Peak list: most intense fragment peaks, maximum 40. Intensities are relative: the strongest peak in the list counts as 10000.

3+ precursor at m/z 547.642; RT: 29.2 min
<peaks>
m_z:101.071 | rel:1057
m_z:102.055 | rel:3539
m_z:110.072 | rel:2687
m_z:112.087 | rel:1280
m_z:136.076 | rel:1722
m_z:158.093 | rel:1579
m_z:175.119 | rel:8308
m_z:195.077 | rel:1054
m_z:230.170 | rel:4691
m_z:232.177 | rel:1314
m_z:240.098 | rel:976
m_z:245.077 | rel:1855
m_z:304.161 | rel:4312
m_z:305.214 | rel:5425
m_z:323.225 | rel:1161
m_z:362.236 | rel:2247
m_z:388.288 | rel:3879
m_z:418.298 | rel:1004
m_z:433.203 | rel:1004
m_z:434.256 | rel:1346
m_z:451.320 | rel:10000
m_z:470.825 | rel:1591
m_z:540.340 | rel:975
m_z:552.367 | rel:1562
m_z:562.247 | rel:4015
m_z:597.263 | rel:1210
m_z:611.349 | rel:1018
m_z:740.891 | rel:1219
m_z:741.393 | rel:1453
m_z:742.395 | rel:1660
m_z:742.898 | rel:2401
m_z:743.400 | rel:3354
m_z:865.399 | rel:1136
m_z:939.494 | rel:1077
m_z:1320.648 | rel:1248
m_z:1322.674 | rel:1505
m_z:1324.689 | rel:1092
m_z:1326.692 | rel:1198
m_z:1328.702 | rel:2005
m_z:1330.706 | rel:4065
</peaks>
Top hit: [TMTpro]-LNK[TMTpro]DEEER
ID confidence: 0.99
Also possible: none in contention
Molecular formula: C57[13C]14H119N15[15N]4O24
Monoisotopic mass: 1639.9026 Da
Share of listed intensity explained: 33%
Bond coverage: 5 of 7
Residues whose order the peaks leave open: N2-D4
Ions assigned: 175.119 = y1, 304.161 = y2, 433.203 = y3, 562.247 = y4, 418.298 = b1, 540.340 = b4^2, 158.093 = y1-NH3, 102.055 = imm(E), 112.087 = imm(R-NH3), 305.214 = tag ion

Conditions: Sample origin: Arabidopsis thaliana. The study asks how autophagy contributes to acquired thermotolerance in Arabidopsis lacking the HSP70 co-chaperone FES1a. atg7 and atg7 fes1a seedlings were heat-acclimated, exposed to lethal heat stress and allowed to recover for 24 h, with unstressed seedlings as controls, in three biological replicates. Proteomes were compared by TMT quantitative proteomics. Sample conditions: material: seedlings; medium: MS solid medium. The digestion used trypsin. Recorded with HCD fragmentation (instrument: Q Exactive HF).